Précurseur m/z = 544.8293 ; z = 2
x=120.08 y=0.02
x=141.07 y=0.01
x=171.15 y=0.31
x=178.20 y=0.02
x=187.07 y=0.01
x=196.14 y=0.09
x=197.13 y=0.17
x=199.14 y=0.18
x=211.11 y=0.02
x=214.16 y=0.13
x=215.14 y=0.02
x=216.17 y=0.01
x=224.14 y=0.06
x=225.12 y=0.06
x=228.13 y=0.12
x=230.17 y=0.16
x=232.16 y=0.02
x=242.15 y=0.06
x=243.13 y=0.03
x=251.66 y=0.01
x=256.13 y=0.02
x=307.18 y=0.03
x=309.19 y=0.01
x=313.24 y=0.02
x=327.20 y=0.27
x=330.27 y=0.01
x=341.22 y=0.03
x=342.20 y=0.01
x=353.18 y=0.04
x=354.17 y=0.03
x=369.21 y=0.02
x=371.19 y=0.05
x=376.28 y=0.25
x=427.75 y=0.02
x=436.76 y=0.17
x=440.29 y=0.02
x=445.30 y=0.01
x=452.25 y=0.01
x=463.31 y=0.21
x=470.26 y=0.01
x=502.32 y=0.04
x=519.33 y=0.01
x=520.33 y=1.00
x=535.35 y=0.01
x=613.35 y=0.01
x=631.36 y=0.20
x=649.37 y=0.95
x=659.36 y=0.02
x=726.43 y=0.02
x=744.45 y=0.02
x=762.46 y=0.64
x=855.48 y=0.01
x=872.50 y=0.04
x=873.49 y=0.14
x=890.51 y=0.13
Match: VVQLEGSK[TMT6plex] [confident]
Mods: a TMT 6/10/11-plex tag on K8
Formula: C45[13C]4H86N11[15N]O15
Error: +0.0 ppm
Intensity explained: 88%
Bonds covered: 6 of 7
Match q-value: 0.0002
From protein: 6-phosphogluconate dehydrogenase, decarboxylating (Pgd, Q9DCD0)
Location: 309-316
Observed mass: 1087.644 Da
Labelled peaks: 520.33 y3 | 649.37 y4 | 762.46 y5 | 171.15 a2 | 327.20 b3 | 376.28 y1 | 463.31 y2 | 631.36 y4-H2O | 199.14 b2 | 436.76 y6-H2O 2+ | 230.17 tag ion | 873.49 y6-NH3 | 214.16 int QL-CO | 890.51 y6 | 228.13 int VQ | 225.12 int LE-H2O | 242.15 int QL | 371.19 int QLE | 872.50 y6-H2O | 502.32 y3-H2O | 353.18 int QLE-H2O | 341.22 int VQL | 243.13 int LE | 440.29 b4 | 744.45 y5-H2O | 215.14 int LE-CO | 187.07 int EG | 445.30 y2-H2O | 309.19 b3-H2O | 470.26 int VQLE

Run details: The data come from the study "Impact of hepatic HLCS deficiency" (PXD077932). Organism: Mus musculus. Sample details: run type: fraction series; material: liver; genotype: Hlcs floxed; time: 24 h fasted; tmt mix: eGFP-injected control and iCre-injected Hlcs liver knockout; fraction: 18. The proteins underwent trypsin digestion. MS instrument: Orbitrap Fusion Lumos | fragmentation: HCD.